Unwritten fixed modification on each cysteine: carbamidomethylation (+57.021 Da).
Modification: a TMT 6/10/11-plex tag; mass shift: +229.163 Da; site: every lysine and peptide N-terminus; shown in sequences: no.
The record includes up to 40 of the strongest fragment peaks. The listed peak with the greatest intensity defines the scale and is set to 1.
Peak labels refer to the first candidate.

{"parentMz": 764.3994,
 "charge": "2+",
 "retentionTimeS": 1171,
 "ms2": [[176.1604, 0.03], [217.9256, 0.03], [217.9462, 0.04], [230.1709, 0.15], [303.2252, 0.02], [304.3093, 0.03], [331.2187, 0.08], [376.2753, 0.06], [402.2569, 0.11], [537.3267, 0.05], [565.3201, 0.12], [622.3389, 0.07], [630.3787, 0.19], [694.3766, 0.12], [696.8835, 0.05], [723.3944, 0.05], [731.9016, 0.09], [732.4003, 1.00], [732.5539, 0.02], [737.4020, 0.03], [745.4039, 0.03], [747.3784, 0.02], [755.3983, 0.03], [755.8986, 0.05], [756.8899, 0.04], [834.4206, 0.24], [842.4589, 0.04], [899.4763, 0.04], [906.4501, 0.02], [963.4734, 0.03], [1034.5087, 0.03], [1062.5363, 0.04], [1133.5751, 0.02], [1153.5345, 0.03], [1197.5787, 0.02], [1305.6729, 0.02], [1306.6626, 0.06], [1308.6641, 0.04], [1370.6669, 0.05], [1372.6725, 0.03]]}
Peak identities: 376.2753 is y1, 694.3766 is y4, 906.4501 is y6, 963.4734 is y7, 1197.5787 is y9, 331.2187 is b1, 402.2569 is b2, 565.3201 is b3, 622.3389 is b4, 834.4206 is b6, 630.3787 is y4-CH4SO, 745.4039 is y5-CH4SO, 842.4589 is y6-CH4SO, 899.4763 is y7-CH4SO, 1062.5363 is y8-CH4SO, 1133.5751 is y9-CH4SO, 303.2252 is a1, 537.3267 is a3, 732.4003 is p-CH4SO 2+, 755.3983 is p-H2O 2+, 230.1709 is whole tag, 755.8986 is p-H2O 2+ M+1
Candidates:
- TAYGPN(deam)GM(ox)NK | near certain, 99%
Modifications: deamidation on N6 and oxidation on M8 | Calculated monoisotopic mass: 1526.7805 Da | Cleavages seen: 6 of 9 | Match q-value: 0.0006 | From protein: T-complex protein 1 subunit theta (Cct8, D4ACB8) | Protein positions: 45-54 | Stretches of unproven order: P5-N6, G7-N9

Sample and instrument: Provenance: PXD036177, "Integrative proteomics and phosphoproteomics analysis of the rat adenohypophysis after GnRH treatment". The origin of the sample is Rattus norvegicus. Recorded for this sample: material: adenohypophysis; multiplexed conditions: negative control and GnRH (gonadorelin) treated. Digestion protease: trypsin. The measurements used Q Exactive HF as the mass spectrometer and HCD for fragmentation.